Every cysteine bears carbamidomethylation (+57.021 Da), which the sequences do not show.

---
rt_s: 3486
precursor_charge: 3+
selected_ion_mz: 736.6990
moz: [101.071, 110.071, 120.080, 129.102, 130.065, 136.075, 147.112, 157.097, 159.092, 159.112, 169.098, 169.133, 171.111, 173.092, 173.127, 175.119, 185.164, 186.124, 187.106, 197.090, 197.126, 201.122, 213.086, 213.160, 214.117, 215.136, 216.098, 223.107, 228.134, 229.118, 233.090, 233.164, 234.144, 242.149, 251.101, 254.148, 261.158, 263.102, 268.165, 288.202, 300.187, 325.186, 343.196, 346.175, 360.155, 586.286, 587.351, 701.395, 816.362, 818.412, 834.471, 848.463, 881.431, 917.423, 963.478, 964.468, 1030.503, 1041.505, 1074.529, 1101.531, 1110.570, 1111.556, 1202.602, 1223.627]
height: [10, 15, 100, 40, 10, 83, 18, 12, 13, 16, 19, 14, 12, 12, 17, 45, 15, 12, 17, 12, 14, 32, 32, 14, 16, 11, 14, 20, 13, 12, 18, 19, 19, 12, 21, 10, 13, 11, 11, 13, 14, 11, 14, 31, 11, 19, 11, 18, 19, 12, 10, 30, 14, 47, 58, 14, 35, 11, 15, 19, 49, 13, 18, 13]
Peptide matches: {"VNPDFPYMLHLGIQSFDSK": 0.90}
PTMs: none
Monoisotopic mass: 2207.0721 Da
Precursor mass error: +1.4 ppm
Intensity explained: 27%
Bond coverage: 5 of 18
Precursor neutral mass: 2207.075 Da
Order not fixed by the main ion series: V1-N2, P3-F5, P6-L11, G12-D17
Assigned peaks:
- 147.112: y_1
- 234.144: y_2
- 881.431: y_8
- 818.412: y_14^2
- 214.117: b_2
- 129.102: y_1-H2O
- 197.090: b_2-NH3
- 186.124: a_2
- 360.155: int PDF
- 101.071: imm Q
- 110.071: imm H
- 120.080: imm F
- 136.075: imm Y

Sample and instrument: Sampled organism(s): Arabidopsis thaliana. Digestion protease: trypsin. The instrument in this experiment was Q Exactive Plus.